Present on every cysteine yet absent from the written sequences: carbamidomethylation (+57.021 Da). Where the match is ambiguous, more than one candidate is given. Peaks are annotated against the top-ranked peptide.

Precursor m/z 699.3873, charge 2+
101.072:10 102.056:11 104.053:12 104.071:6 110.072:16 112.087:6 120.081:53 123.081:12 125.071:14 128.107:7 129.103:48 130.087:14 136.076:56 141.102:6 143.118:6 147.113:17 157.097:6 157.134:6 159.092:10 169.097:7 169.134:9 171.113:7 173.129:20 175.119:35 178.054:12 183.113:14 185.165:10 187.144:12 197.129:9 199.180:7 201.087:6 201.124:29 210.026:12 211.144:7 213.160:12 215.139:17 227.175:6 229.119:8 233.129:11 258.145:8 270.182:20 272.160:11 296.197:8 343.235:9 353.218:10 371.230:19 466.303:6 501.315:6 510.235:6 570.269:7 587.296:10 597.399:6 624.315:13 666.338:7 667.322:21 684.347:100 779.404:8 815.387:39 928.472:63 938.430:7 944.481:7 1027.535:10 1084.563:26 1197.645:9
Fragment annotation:
| m/z | ion |
|---|---|
| 175.119 | y1 +R |
| 587.296 | y4 +PWE |
| 684.347 | y5 +P |
| 815.387 | y6 +M |
| 928.472 | y7 +L |
| 1027.535 | y8 +V |
| 1084.563 | y9 +G |
| 1197.645 | y10 +I |
| 201.124 | b2 +VT |
| 371.230 | b4 +IG |
| 570.269 | y4-17 |
| 666.338 | y5-18 |
| 667.322 | y5-17 |
| 183.113 | b2-18 |
| 296.197 | b3-18 |
| 353.218 | b4-18 |
| 173.129 | a2 |
| 343.235 | a4 |
| 129.103 | internal-GV-28 |
| 143.118 | internal-IG-28 |
| 157.097 | internal-GV |
| 171.113 | internal-IG |
| 185.165 | internal-VL-28 |
| 187.144 | internal-TI-28 |
| 197.129 | internal-TI-18 |
| 213.160 | internal-VL |
| 215.139 | internal-TI |
| 270.182 | internal-IGV |
| 272.160 | internal-TIG |
| 510.235 | internal-PPWE |
| 102.056 | immonium E |
| 104.053 | immonium M |
| 112.087 | immonium R-17 |
| 159.092 | immonium W |
Putative peptide: VTIGVLMPPWER
Assignment confidence: confident
Runners-up: -
Modified residues: none
Calculated mass: 1396.7537 Da
Matched intensity: 64%
Bond coverage: 8 of 11
Order taken from the database: V1-T2, P9-E11

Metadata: The protease here was trypsin. Acquisition: HCD on Q Exactive.